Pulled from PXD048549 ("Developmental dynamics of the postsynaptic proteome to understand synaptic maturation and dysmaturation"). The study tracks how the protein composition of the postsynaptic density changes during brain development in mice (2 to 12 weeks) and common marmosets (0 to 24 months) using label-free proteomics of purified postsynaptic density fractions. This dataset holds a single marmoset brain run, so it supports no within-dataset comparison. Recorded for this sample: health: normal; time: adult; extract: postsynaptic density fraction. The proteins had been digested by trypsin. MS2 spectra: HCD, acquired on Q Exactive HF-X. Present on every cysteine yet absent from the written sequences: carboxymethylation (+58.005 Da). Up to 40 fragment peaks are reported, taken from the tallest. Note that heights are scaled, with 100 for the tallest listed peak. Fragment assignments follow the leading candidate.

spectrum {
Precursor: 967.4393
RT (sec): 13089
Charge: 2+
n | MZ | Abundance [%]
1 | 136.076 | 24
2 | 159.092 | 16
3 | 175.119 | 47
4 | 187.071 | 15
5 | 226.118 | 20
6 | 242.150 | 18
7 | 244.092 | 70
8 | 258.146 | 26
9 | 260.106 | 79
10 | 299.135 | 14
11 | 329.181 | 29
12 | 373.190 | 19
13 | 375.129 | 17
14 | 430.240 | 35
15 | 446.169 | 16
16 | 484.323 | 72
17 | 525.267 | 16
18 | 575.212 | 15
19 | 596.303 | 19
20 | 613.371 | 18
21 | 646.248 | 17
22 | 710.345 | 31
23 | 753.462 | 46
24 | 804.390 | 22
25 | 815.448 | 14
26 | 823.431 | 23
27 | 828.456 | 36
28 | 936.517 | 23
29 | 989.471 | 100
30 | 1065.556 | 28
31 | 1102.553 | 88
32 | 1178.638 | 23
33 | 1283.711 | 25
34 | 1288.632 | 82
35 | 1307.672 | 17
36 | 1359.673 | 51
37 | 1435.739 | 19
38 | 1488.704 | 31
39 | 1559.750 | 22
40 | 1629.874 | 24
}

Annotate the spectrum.
* 175.119 = y(1)
* 484.323 = y(4)
* 613.371 = y(5)
* 828.456 = y(7)
* 989.471 = y(8)
* 1102.553 = y(9)
* 1288.632 = y(10)
* 1359.673 = y(11)
* 1488.704 = y(12)
* 1559.750 = y(13)
* 187.071 = b(2)
* 244.092 = b(3)
* 375.129 = b(4)
* 446.169 = b(5)
* 575.212 = b(6)
* 646.248 = b(7)
* 260.106 = internal AGM
* 159.092 = imm. W

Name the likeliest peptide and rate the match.
DAGMAEAWLCSQEPLVR
Estimated probability: 99%
Competing matches: -

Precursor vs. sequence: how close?
Calculation gives m/z 967.4428, hence an error of -3.6 ppm.

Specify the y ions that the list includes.
y1, y4, y5, y7, y8, y9, y10, y11, y12 and y13.